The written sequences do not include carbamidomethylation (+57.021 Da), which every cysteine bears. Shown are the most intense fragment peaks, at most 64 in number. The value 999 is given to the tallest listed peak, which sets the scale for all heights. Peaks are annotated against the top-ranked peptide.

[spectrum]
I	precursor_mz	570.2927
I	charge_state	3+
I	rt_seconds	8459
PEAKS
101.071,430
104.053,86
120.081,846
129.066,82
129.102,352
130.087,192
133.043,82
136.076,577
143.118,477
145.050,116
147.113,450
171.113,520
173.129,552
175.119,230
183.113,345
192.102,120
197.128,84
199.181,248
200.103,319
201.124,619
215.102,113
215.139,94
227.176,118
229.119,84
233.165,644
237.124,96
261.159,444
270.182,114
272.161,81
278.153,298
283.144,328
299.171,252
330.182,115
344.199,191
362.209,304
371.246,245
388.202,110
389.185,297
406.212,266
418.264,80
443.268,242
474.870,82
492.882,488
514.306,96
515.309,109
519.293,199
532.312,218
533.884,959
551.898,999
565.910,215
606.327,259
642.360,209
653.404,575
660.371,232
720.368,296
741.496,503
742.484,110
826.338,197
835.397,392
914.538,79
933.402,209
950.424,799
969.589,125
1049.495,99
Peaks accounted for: y1 147.113; y2 278.153; y3 406.212; y4 519.293; y5 606.327; y6 720.368; y7 835.397; y8 950.424; y9 1049.495; b2 261.159; b3 362.209; b5 532.312; b6 660.371; y1-H2O 129.102; y1-NH3 130.087; y3-H2O 388.202; y3-NH3 389.185; y8-NH3 933.402; b3-H2O 344.199; b4-H2O 443.268; b5-H2O 514.306; b6-H2O 642.360; a2 233.165; internal TVA 272.161; internal VAQ 299.171; immonium Q 101.071; immonium M 104.053; immonium F 120.081
What it could be:
* IFTVAQVDDNSIQMK 99%
Modifications: none
Formula: C74H121N19O25S
Share of listed intensity explained: 45%
Organism: Homo sapiens
Neutral mass: 1707.856 Da

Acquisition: Organism: Homo sapiens. Sample details: material: colorectal tissue, microdissected cells (FFPE); clinical group: adenoma. Cleavage enzyme: trypsin. For these spectra the fragmentation method was HCD.